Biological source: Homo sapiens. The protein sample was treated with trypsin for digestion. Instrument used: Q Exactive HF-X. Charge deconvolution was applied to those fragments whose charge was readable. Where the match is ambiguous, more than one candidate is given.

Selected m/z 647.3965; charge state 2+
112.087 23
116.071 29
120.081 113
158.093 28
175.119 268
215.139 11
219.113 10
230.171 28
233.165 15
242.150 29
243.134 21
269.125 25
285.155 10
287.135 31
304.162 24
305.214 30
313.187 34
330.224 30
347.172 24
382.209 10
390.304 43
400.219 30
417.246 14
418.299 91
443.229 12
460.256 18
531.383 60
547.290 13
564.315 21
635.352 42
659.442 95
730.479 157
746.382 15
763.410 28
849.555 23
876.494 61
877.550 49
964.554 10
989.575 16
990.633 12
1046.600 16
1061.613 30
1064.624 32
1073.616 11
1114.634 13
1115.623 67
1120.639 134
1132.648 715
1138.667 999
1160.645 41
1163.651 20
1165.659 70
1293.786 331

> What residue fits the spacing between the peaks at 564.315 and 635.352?
They sit 71.037 apart, and that matches alanine (A) (residue mass 71.037).

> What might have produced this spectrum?
[+304.2071]-LLQAFLER
Certainty: almost certain
Alternative assignments: n/a

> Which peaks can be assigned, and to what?
175.12 y1 | 304.16 y2 | 417.25 y3 | 564.32 y4 | 635.35 y5 | 763.41 y6 | 382.21 y6++ | 876.49 y7 | 418.30 b1 | 531.38 b2 | 659.44 b3 | 730.48 b4 | 877.55 b5 | 990.63 b6 | 158.09 y1-NH3 | 287.14 y2-NH3 | 400.22 y3-NH3 | 547.29 y4-NH3 | 746.38 y6-NH3 | 390.30 a1 | 849.56 a5 | 1293.79 precursor | 313.19 int LQA | 347.17 int QAF | 460.26 int LQAF | 112.09 imm(R-NH3) | 120.08 imm(F) | 305.21 cleaved tag

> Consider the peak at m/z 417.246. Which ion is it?
It is y3 at m/z 417.246: the last 3 residues (LER), charge 1+.

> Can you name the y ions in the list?
y1, y2, y3, y4, y5, y6 and y7.